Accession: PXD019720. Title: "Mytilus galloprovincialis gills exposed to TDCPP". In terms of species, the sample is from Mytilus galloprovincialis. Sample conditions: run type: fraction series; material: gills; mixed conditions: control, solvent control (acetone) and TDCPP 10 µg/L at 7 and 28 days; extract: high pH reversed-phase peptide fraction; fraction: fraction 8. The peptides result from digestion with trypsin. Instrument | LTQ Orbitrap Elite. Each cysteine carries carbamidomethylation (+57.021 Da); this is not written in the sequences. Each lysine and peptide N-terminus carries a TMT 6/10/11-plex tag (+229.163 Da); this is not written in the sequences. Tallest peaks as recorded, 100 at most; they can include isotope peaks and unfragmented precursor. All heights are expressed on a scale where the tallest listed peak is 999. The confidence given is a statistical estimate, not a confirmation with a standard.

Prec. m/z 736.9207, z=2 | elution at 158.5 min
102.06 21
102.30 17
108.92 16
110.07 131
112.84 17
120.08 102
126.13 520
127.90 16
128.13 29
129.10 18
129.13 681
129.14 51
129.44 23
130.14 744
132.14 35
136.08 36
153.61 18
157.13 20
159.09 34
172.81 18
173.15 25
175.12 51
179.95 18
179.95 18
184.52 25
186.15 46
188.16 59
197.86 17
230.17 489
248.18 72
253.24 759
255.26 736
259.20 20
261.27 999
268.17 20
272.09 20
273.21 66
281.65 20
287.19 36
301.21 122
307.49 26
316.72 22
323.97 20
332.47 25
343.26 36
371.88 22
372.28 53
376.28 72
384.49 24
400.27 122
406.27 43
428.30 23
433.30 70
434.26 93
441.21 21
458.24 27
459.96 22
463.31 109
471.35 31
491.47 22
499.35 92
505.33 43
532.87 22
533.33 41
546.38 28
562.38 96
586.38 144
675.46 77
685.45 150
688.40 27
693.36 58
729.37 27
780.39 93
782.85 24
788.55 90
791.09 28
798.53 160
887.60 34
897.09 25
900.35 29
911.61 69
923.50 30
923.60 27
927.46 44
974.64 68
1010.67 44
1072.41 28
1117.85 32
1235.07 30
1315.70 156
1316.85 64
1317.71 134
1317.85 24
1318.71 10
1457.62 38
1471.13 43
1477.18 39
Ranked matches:
1. GFVCSFLGK, probability 90%
Calculated mass: 1471.8263 Da
Matched intensity: 35%
Bond coverage: 8 of 8
Residues the ladder does not order: none
Annotated peaks: 120.08: F immonium; 126.13: tag reporter; 128.13: tag reporter; 129.13: tag reporter; 129.14: tag reporter; 130.14: tag reporter; 230.17: intact tag; 259.20: a1; 287.19: b1; 376.28: y1; 406.27: a2; 433.30: y2; 434.26: b2; 505.33: a3; 533.33: b3; 546.38: y3; 693.36: b4; 780.39: b5; 927.46: b6